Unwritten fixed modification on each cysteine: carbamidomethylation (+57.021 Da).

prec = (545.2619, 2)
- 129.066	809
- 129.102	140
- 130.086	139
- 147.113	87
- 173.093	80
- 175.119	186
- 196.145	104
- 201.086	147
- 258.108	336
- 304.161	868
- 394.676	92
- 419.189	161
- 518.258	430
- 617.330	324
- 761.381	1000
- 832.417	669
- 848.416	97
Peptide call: GAEAGSVVDER, confident, 99%
Mods: none | Calculated monoisotopic mass: 1088.5098 Da | Precursor mass error: -0.5 ppm | Backbone bonds with an ion: 8 of 10 | Neutral mass: 1088.509 Da | Order taken from the database: G1-A2, G5-S6
Peak identities: y7 = 761.381 | y2 = 304.161 | b2 = 129.066 | y8 = 832.417 | y4 = 518.258 | b3 = 258.108 | y5 = 617.330 | y1 = 175.119 | y3 = 419.189 | int. AE = 201.086 | int. AE-CO = 173.093

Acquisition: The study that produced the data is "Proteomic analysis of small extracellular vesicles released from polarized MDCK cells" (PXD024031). Source organism: Canis lupus familiaris. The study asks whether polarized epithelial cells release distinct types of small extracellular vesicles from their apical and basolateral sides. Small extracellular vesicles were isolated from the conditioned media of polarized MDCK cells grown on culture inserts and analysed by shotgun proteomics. Sample details: strain: MDCK; material: small extracellular vesicles (100,000 g pellet) from conditioned medium; medium: culture medium without fetal bovine serum. Cleavage enzyme: trypsin. Acquisition was done on Q Exactive.